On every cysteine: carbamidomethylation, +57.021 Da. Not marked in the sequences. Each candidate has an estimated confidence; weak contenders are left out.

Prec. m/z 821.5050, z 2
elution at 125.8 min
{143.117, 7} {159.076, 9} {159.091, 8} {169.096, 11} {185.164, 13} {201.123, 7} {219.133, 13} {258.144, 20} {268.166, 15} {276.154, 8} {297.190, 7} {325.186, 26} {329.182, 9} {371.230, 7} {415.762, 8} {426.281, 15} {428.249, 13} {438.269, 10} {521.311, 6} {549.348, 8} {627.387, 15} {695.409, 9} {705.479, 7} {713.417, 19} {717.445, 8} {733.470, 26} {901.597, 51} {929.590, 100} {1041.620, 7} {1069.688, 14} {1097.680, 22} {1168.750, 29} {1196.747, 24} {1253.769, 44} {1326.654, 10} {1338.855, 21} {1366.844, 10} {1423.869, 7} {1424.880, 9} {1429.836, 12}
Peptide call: LVGRPPLPVPAVGIGTV, 99%
Chemical formula: C77H132N20O19; Theoretical neutral mass: 1640.9978 Da; Precursor mass error: -1.4 ppm; Bond coverage: 10 of 16; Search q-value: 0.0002; From protein: 2-oxoadipate dehydrogenase complex component E1 (DHTKD1, Q96HY7); Organism: Homo sapiens; Precursor neutral mass: 1640.995 Da; Residues whose order the peaks leave open: L1-V2, G3-R4, P5-L7, P10-A11, T16-V17
Fragment annotation:
- 219.133: y_2
- 276.154: y_3
- 713.417: y_8
- 1429.836: y_15
- 426.281: b_4
- 733.470: b_7
- 415.762: b_8++
- 929.590: b_9
- 1097.680: b_11
- 549.348: b_11++
- 1196.747: b_12
- 1253.769: b_13
- 627.387: b_13++
- 1366.844: b_14
- 1423.869: b_15
- 201.123: y_2-H2O
- 258.144: y_3-H2O
- 371.230: y_4-H2O
- 428.249: y_5-H2O
- 695.409: y_8-H2O
- 185.164: a_2
- 705.479: a_7
- 901.597: a_9
- 1069.688: a_11
- 1168.750: a_12
- 1338.855: a_14
- 159.076: int(GT)
- 169.096: int(PA)
- 268.166: int(VPA)
- 325.186: int(PAVG)
- 329.182: int(GIGT)
- 438.269: int(PAVGI)
- 1424.880: b_15 isotope

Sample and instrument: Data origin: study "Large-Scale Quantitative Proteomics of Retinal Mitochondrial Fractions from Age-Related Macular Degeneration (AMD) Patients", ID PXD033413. The specimen is from Homo sapiens. Sample conditions: material: retinal pigment epithelium, organelle-enriched fraction; clinical group: early AMD (Minnesota Grading System stage 2). The proteins had been digested by trypsin. Data acquired on Orbitrap Fusion Lumos.